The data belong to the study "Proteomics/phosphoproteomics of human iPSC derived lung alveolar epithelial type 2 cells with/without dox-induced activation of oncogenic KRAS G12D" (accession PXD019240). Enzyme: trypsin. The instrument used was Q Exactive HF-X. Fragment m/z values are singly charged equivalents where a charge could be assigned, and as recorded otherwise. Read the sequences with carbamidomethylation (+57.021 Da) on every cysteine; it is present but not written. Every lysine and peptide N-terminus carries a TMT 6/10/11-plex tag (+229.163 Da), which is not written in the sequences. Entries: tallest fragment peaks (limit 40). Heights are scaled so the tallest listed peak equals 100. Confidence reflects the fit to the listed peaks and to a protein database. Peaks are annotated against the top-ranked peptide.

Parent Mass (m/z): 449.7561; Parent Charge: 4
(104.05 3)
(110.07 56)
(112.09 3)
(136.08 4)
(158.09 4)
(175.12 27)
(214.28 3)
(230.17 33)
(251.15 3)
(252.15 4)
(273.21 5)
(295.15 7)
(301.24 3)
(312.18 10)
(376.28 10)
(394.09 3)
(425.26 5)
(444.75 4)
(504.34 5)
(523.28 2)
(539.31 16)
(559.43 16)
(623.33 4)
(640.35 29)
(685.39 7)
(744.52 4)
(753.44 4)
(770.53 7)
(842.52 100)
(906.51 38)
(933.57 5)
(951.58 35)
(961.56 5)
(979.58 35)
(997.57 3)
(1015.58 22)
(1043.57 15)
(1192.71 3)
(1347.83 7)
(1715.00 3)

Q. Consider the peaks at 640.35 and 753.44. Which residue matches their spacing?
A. Delta = 113.09; match: leucine or isoleucine (L/I) (residue mass 113.08).

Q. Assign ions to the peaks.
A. y1 175.12, y2 312.18, y3 425.26, y4 539.31, y5 640.35, y6 753.44, b4 906.51, b5 1043.57, y1-17 158.09, y2-17 295.15, y5-17 623.33, b4-64 842.52, b4-18^2 444.75, b5-64 979.58, a1 559.43, a5 1015.58, internal-HL 251.15, Imm-M 104.05, Imm-H 110.07, Imm-R-17 112.09, tag ion 230.17

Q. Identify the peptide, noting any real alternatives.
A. KM[Oxidation]GDHLTNLHR (confidence 99%)

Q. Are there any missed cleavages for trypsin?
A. Missed sites: 1, after K1.

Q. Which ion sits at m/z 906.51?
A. Ion: b4. m/z: 906.51. Corresponds to the first 4 residues (KMGD), charge 1+.